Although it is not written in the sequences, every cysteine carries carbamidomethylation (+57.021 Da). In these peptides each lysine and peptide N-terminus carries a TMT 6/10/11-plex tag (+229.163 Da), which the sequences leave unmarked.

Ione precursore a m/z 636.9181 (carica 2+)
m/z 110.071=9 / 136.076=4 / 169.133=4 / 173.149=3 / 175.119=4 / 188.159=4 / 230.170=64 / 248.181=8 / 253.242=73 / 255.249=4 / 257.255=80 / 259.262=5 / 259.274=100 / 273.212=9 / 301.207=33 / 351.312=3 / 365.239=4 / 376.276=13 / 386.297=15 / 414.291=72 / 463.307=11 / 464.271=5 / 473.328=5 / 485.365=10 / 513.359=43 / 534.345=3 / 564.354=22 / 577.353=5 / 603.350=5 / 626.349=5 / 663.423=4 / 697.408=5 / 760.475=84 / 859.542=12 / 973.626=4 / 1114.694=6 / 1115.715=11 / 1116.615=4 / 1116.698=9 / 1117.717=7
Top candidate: ALVPVTSK
Match confidence: 99%
Modifications: only the fixed ones
Precursor mass error: -0.2 ppm
Bonds covered: 7 of 7
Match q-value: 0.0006
Source protein: Uncharacterized protein (MGAL_10B009048, A0A8B6D5Q2)
Protein positions: 37-44
Neutral mass: 1271.822 Da
Interpreted peaks: 376.276 = y1, 463.307 = y2, 564.354 = y3, 663.423 = y4, 760.475 = y5, 859.542 = y6, 301.207 = b1, 414.291 = b2, 513.359 = b3, 273.212 = a1, 386.297 = a2, 485.365 = a3, 230.170 = intact tag

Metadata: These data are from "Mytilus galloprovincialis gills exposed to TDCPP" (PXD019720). The sample analysed here came from Mytilus galloprovincialis. Conditions of this sample: run type: fraction series; material: gills; mixed conditions: control, solvent control (acetone) and TDCPP 10 µg/L at 7 and 28 days; extract: high pH reversed-phase peptide fraction; fraction: fraction 7. The sample was digested using trypsin. Instrument: LTQ Orbitrap Elite.